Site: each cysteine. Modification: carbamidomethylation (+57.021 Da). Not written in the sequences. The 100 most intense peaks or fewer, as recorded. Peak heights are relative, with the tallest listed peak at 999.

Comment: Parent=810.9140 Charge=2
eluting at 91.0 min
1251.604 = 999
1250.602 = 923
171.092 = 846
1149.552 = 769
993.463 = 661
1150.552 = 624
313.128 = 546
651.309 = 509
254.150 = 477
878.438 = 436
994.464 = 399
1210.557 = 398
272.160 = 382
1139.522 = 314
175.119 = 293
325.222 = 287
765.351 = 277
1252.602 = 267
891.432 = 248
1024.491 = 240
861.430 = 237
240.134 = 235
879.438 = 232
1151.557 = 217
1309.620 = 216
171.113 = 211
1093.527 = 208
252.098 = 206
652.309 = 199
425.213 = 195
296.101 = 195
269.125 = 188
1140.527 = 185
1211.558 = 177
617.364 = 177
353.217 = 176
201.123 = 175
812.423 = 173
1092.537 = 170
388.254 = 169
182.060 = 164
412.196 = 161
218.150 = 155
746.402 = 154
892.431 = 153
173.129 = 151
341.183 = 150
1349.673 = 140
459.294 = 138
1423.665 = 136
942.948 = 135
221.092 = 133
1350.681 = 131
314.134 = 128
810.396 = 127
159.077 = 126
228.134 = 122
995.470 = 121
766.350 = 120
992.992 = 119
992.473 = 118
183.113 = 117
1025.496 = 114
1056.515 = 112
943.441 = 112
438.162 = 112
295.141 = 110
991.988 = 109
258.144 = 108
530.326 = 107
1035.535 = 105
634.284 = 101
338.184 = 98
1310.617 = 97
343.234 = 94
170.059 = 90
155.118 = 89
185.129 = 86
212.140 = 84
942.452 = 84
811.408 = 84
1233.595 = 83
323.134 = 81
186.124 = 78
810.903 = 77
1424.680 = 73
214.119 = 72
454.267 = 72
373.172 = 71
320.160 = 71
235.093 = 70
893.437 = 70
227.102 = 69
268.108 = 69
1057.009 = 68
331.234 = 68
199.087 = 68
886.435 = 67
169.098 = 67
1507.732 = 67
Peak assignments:
  175.119 y1
  338.184 y2
  425.213 y3
  651.309 y5
  765.351 y6
  878.438 y7
  993.463 y8
  1092.537 y9
  1149.552 y10
  1250.602 y11
  1349.673 y12
  1507.732 y14
  171.113 b2
  272.160 b3
  634.284 y5-NH3
  254.150 b3-H2O
  353.217 b4-H2O
  454.267 b5-H2O
  240.134 internal-GTV-H2O
  258.144 internal-GTV
  314.134 internal-PES
  373.172 internal-TGVD
  652.309 y5 M+1
  766.350 y6 M+1
  879.438 y7 M+1
  994.464 y8 M+1
  995.470 y8 M+2
  1150.552 y10 M+1
  1151.557 y10 M+2
  1251.604 y11 M+1
  1252.602 y11 M+2
  1350.681 y12 M+1
Hits:
1) IGTVTGVDLNPESYR (confidence 99%)
Mods: none
Formula: C70H113N19O25
Calculated mass: 1619.8155 Da
Precursor error: -1.3 ppm
Cleavages seen: 13 of 14
From protein: Mce/MlaD domain-containing protein (SPO1007, Q5LUP6)
Measured neutral mass: 1619.813 Da

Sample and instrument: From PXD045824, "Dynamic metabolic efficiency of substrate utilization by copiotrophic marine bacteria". Organisms in this study: Alteromonas macleodii and Ruegeria pomeroyi DSS-3. Sample conditions: strain: DSS-3; material: cells; medium: acetate. Enzyme: trypsin. The peptides were measured on Orbitrap Fusion.